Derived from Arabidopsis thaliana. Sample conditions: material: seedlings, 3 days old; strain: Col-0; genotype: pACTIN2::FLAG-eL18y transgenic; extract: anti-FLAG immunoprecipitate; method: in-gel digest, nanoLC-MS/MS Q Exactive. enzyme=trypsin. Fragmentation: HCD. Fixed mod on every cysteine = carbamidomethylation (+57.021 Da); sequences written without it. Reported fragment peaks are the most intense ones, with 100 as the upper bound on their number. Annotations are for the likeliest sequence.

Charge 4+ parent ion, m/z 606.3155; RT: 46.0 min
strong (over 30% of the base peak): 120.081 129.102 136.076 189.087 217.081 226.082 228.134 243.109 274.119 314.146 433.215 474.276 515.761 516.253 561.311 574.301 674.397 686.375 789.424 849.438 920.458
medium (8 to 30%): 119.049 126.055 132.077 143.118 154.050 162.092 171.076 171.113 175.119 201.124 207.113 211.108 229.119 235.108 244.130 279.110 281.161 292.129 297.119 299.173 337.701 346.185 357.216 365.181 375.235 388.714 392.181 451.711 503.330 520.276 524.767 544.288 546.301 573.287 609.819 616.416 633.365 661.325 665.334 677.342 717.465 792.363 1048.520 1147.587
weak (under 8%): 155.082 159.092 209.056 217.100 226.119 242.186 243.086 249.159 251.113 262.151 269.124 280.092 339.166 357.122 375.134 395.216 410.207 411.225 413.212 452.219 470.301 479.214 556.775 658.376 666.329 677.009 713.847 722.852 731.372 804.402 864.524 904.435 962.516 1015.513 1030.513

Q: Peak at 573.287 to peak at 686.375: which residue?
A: Observed difference: 113.088. Matching residue: leucine or isoleucine (L/I). Residue mass: 113.084.

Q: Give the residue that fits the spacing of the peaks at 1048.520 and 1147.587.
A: A gap of 99.067 fits valine (V), residue mass 99.068.

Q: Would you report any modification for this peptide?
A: Nope.

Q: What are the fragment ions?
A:
m/z 474.276: y4+
m/z 561.311: y5+
m/z 281.161: y5++
m/z 674.397: y6+
m/z 337.701: y6++
m/z 789.424: y7+
m/z 395.216: y7++
m/z 920.458: y8+
m/z 1048.520: y9+
m/z 524.767: y9++
m/z 1147.587: y10+
m/z 574.301: y10++
m/z 609.819: y11++
m/z 217.081: b2+
m/z 573.287: b5+
m/z 686.375: b6+
m/z 849.438: b7+
m/z 962.516: b8+
m/z 129.102: y1-H2O+
m/z 544.288: y5-NH3+
m/z 452.219: y8-NH3++
m/z 1030.513: y9-H2O+
m/z 515.761: y9-H2O++
m/z 516.253: y9-NH3++
m/z 665.334: y12-NH3++
m/z 189.087: a2+
m/z 658.376: a6+
m/z 143.118: internal-AV-CO
m/z 171.113: internal-AV
m/z 201.124: internal-IS
m/z 228.134: internal-IN
m/z 229.119: internal-DL
m/z 242.186: internal-LK
m/z 243.109: internal-NQ
m/z 244.130: internal-KD
m/z 299.173: internal-QAV
m/z 314.146: internal-NQA
m/z 357.216: internal-LKD
m/z 375.134: internal-QMD
m/z 392.181: internal-DLY
m/z 413.212: internal-NQAV
m/z 470.301: internal-LKDL
m/z 520.276: internal-KDLY
m/z 136.076: Imm-Y

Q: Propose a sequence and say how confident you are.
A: SELKDLYINQAVQMDISGNRK (secure, 99%)

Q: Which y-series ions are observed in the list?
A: y4, y5, y6, y7, y8, y9, y10 and y11.